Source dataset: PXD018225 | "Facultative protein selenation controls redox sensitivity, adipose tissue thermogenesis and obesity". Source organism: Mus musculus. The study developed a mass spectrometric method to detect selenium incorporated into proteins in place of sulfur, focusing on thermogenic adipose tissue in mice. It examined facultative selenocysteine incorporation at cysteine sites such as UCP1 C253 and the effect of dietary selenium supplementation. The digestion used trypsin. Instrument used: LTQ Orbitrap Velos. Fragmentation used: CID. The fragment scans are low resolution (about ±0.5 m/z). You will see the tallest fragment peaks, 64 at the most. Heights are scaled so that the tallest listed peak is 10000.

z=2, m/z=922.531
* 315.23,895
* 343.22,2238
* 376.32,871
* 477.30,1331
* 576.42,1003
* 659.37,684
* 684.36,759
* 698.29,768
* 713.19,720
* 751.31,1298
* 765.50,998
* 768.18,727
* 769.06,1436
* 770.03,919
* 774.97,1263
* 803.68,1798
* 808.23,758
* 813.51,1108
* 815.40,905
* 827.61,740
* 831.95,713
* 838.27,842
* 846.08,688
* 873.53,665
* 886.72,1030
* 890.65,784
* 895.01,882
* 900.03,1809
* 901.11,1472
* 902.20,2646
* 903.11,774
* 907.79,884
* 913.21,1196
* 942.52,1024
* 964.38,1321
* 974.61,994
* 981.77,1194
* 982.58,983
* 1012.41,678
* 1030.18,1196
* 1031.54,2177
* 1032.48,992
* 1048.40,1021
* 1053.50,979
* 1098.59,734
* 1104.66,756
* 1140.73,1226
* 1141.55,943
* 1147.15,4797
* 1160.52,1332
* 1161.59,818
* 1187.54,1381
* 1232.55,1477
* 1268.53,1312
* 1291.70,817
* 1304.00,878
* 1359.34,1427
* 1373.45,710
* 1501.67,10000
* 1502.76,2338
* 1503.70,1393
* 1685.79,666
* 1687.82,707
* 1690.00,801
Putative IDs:
* [TMT6plex]-LPLMEC[Nethylmaleimide]VQVTK[TMT6plex], firm
Modifications: a TMT 6/10/11-plex tag on the N-terminus, N-ethylmaleimide on C6 and a TMT 6/10/11-plex tag on K11
Bonds covered: 9 of 10
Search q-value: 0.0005
Stretches of unproven order: P2-L3
Fragment ions:
* 1501.67 = y10
* 1502.76 = y10+i
* 343.22 = b1
* 1031.54 = y6
* 803.68 = y5
* 1160.52 = y7
* 477.30 = y2
* 1268.53 = b8
* 751.31 = y10²⁺
* 1140.73 = b7
* 813.51 = b5
* 576.42 = y3
* 1032.48 = y6+i
* 1141.55 = b7+i
* 315.23 = a1
* 376.32 = y1
* 1161.59 = y7+i
* 1291.70 = y8
* 684.36 = b4